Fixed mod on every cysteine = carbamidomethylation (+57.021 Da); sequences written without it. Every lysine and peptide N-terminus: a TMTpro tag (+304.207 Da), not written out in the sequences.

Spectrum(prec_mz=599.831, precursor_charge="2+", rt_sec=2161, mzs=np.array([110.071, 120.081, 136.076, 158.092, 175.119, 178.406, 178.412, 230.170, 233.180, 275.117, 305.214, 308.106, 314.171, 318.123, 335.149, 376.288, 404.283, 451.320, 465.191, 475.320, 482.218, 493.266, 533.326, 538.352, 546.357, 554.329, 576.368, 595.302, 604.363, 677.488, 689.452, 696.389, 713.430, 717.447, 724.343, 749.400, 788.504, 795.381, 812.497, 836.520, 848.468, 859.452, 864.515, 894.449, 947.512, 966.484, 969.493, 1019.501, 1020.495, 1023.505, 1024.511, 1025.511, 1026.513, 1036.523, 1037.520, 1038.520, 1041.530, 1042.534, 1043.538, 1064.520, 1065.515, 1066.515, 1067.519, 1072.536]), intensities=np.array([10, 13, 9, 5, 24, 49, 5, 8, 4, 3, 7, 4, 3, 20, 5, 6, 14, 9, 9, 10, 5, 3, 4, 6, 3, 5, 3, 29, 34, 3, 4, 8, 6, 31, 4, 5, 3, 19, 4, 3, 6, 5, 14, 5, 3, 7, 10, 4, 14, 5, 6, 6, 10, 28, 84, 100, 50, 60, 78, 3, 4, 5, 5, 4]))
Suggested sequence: VAELFCR
Reliability: confident
Mods: only the fixed ones; Formula: C47[13C]7H88N12[15N]2O14S; Calculated mass: 1197.6501 Da; Explained intensity: 29%; Bond coverage: 6 of 6; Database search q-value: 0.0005; Species: Homo sapiens; Precursor neutral mass: 1197.647 Da; Order not shown by the fragments: none
Explained peaks:
* 120.08 = Imm-F
* 158.09 = y1-NH3
* 175.12 = y1
* 305.21 = cleaved tag
* 314.17 = int(AEL)
* 318.12 = y2-NH3
* 335.15 = y2
* 376.29 = a1
* 404.28 = b1
* 465.19 = y3-NH3
* 475.32 = b2
* 482.22 = y3
* 576.37 = a3
* 595.30 = y4
* 604.36 = b3
* 689.45 = a4
* 717.45 = b4
* 724.34 = y5
* 795.38 = y6
* 836.52 = a5
* 864.52 = b5

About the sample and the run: This one is from Homo sapiens. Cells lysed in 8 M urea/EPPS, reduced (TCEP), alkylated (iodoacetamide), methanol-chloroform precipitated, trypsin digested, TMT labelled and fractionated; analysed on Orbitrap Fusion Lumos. Digestion of the proteins employed trypsin. Which instrument and fragmentation? Orbitrap Fusion Lumos and HCD.